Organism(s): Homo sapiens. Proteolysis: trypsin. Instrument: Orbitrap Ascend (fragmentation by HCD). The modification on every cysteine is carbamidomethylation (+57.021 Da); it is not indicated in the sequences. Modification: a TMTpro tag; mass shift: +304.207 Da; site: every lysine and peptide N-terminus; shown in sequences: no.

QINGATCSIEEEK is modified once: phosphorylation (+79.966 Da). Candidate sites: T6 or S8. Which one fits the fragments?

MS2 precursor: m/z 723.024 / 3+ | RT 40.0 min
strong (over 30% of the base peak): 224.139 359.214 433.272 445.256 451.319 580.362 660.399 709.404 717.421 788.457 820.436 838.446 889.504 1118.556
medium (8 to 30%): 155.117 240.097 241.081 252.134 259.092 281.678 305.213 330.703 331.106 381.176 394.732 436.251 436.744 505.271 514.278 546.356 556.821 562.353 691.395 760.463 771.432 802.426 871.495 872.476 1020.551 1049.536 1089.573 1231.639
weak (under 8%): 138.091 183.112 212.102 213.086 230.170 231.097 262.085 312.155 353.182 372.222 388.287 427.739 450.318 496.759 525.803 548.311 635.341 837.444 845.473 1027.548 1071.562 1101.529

A fit to b6 at 889.504 and b7 at 1049.536 is obtained with S8 and not with T6. It sits on S8: QINGATCS[+79.9663]IEEEK.

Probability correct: 99%
Peak assignments:
| m/z | ion |
|---|---|
| 451.32 | y1 +K |
| 580.36 | y2 +E |
| 709.40 | y3 +E |
| 838.45 | y4 +E |
| 433.27 | b1 +Q |
| 546.36 | b2 +I |
| 660.40 | b3 +N |
| 717.42 | b4 +G |
| 788.46 | b5 +A |
| 889.50 | b6 +T |
| 1049.54 | b7 +C |
| 562.35 | y2-H2O |
| 281.68 | y2-H2O^2 |
| 691.40 | y3-H2O |
| 820.44 | y4-H2O |
| 1020.55 | y6-H3PO4 |
| 771.43 | b5-NH3 |
| 871.50 | b6-H2O |
| 872.48 | b6-NH3 |
| 1118.56 | b8-H3PO4 |
| 1231.64 | b9-H3PO4 |
| 760.46 | a5 |
| 231.10 | int(EE-CO) |
| 241.08 | int(EE-H2O) |
| 259.09 | int(EE) |
| 262.09 | int(TC) |
| 305.21 | intact tag |